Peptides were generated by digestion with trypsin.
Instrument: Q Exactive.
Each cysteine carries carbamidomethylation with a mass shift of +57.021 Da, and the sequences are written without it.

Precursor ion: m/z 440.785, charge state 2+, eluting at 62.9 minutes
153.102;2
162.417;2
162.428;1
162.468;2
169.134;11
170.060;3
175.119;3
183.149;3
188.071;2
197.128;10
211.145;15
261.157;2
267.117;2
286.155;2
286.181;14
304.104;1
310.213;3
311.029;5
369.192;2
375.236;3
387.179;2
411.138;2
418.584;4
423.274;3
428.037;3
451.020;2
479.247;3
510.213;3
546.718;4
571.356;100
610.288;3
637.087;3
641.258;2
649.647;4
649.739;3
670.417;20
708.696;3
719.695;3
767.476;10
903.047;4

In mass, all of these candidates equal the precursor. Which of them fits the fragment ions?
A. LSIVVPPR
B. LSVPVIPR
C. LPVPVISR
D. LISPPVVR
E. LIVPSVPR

C: LPVPVISR.

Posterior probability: 0.98
Peak assignments: 169.134 PV-28 internal, 175.119 y1, 183.149 a2, 197.128 PV internal, 211.145 b2, 286.181 y5(2+), 310.213 b3, 375.236 y3, 571.356 y5, 670.417 y6, 767.476 y7